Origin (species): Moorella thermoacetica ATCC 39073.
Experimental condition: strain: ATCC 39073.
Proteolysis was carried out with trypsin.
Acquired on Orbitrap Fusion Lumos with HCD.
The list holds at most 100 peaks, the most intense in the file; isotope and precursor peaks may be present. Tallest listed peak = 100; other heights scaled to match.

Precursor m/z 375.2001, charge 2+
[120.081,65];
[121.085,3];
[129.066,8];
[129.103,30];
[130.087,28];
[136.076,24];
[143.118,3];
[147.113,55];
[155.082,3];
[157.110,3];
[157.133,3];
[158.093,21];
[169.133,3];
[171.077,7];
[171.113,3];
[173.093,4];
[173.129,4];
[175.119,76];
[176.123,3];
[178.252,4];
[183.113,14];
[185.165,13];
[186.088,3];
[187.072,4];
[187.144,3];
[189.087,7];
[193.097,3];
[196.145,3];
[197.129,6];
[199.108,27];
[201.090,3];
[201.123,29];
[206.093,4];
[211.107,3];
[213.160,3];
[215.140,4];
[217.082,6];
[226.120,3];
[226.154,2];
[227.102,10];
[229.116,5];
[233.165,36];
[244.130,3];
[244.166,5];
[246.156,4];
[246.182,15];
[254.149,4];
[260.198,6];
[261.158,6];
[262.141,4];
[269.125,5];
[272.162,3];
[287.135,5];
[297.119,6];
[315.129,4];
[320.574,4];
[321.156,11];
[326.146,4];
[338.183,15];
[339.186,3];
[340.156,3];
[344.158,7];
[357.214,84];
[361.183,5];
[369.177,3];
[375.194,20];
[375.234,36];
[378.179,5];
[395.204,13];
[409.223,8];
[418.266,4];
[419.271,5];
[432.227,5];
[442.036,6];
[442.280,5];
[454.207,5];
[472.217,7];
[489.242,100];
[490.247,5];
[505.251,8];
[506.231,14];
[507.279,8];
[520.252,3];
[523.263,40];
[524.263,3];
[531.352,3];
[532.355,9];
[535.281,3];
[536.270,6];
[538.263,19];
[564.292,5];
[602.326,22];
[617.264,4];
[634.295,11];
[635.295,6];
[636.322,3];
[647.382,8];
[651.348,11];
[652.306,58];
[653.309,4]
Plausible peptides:
1) FLGAGER	confident, 99%
Modifications: none
Monoisotopic mass: 748.3868 Da
Error: -1.5 ppm
Matched intensity: 30%
Bonds covered: 4 of 6
Neutral mass: 748.386 Da
Fragment assignments: 120.081 = imm(F), 121.085 = imm(F) isotope, 157.110 = y(1)-H2O, 158.093 = y(1)-NH3, 175.119 = y(1), 176.123 = y(1) isotope, 186.088 = internal GAG, 233.165 = a(2), 261.158 = b(2), 287.135 = y(2)-NH3, 315.129 = internal GAGE, 344.158 = y(3)-NH3, 361.183 = y(3), 472.217 = y(5)-NH3, 489.242 = y(5), 490.247 = y(5) isotope, 602.326 = y(6)